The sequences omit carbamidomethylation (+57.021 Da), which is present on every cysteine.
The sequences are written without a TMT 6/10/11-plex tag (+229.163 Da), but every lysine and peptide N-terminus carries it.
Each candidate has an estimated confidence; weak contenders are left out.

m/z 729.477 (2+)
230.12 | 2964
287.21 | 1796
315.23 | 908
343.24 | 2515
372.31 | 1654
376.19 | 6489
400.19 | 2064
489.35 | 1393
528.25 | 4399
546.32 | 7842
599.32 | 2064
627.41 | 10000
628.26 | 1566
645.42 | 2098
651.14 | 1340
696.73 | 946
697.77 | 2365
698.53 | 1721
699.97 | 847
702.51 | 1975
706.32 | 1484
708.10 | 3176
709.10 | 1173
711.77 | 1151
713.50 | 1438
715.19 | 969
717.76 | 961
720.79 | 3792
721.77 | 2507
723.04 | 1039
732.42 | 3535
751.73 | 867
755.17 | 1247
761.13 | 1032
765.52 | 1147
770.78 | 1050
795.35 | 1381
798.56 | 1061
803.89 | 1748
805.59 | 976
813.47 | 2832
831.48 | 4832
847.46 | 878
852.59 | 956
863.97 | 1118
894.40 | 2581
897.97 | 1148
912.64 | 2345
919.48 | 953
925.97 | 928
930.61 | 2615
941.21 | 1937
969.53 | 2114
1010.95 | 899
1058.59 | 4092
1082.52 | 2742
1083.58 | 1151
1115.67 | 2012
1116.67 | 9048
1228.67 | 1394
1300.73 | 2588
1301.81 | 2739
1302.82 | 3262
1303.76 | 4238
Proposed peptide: GIQVVSVGIK (99%)
Chemical formula: C61[13C]8H122N14[15N]2O17
Intensity explained: 48%
Bond coverage: 9 of 9
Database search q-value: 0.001
Observed mass: 1456.939 Da
Order taken from the database: none
Assignments:
y1 +K	376.19
y2 +I	489.35
y3 +G	546.32
y4 +V	645.42
y5 +S	732.42
y6 +V	831.48
y7 +V	930.61
y8 +Q	1058.59
b1 +G	287.21
b2 +I	400.19
b3 +Q	528.25
b6 +VVS	813.47
b8 +VG	969.53
b9 +I	1082.52
b6-H2O	795.35
a2	372.31
a4	599.32
b4 or y4-H2O	627.41
b7 or y7-H2O	912.64
p-H2O^2	720.79
b9 M+1	1083.58

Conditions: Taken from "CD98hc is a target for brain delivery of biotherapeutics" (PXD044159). The sample comes from Homo sapiens. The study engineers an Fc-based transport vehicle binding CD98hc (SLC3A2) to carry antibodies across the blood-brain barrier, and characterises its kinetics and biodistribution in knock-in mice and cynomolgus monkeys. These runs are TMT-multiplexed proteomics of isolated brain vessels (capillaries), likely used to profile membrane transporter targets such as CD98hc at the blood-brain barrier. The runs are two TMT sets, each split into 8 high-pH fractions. The digest was prepared with trypsin. The instrument in this experiment was Orbitrap Fusion; ions were fragmented by CID. Fragment tolerance: 0.5 m/z.